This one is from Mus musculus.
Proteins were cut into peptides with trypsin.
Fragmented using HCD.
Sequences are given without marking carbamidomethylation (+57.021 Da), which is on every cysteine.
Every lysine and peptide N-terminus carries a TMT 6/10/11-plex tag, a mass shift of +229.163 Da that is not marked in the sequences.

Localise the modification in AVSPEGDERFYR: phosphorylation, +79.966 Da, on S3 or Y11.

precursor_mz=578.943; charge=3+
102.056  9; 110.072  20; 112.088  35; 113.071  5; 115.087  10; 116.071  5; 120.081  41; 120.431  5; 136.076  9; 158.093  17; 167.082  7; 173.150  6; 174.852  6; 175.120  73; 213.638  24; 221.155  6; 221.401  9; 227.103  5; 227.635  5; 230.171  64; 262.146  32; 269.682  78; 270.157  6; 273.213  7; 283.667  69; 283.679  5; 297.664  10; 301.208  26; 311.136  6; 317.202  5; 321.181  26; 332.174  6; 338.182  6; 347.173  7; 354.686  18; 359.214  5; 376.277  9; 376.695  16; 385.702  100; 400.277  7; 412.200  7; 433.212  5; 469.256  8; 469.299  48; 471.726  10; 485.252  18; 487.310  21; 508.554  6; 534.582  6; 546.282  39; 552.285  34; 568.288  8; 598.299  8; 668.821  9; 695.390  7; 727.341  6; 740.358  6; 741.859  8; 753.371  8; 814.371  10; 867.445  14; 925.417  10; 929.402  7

The site that agrees with y4++ at 321.181, y5++ at 385.702 and y3+ at 485.252 is S3 and not Y11. Answer: S3 (AVS[Phospho]PEGDERFYR).

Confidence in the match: confident
Assignments:
175.120: y1+
338.182: y2+
485.252: y3+
321.181: y4++
385.702: y5++
471.726: y7++
301.208: b1+
400.277: b2+
158.093: y1-NH3+
753.371: y5-NH3+
376.695: y5-H2O++
925.417: y7-NH3+
668.821: y11-H3PO4++
469.299: b3-H3PO4+
695.390: b5-H3PO4+
867.445: b7-H3PO4+
273.213: a1+
546.282: prec-H3PO4+++
227.103: int. PE
102.056: immonium E
112.088: immonium R-NH3
120.081: immonium F
136.076: immonium Y
230.171: cleaved tag